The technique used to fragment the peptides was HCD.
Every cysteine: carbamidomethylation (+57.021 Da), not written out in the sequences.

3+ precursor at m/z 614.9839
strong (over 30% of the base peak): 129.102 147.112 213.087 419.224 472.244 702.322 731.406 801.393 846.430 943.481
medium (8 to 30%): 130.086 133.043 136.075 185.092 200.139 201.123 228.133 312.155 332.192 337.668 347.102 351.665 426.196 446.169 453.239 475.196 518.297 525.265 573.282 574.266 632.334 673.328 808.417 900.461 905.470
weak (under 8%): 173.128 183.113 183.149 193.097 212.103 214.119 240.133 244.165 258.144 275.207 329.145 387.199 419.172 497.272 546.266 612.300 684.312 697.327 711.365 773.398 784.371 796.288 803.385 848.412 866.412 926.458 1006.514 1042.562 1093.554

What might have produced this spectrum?
NLKGCEVVPDVNVSGQK
Assignment confidence: near certain, 99%

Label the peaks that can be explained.
129.10 y1-H2O, 130.09 y1-NH3, 133.04 immonium C(cam), 147.11 y1, 185.09 int PD-CO, 200.14 a2, 213.09 int PD, 214.12 int VN, 228.13 b2, 258.14 y2-NH3, 312.16 int VPD, 329.15 int DVN, 332.19 y3, 347.10 int GCE, 351.67 b6^2+, 419.22 y4, 426.20 int PDVN, 446.17 int GCEV, 472.24 y9^2+, 475.20 int KGCE, 518.30 y5, 525.27 int PDVNV, 573.28 b5, 612.30 int PDVNVS, 632.33 y6, 684.31 b6-H2O, 702.32 b6, 731.41 y7, 773.40 a7, 784.37 b7-NH3, 801.39 b7, 846.43 y8, 900.46 b8, 926.46 y9-NH3, 943.48 y9, 1042.56 y10

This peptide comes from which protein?
Fermitin family homolog 3 (FERMT3, Q86UX7), residues 403 to 419.

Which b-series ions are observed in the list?
b2, b5, b6, b7 and b8.

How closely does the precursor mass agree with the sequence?
m/z (calc) = 614.9841; error = -0.4 ppm.

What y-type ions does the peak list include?
y1, y3, y4, y5, y6, y7, y8, y9 and y10.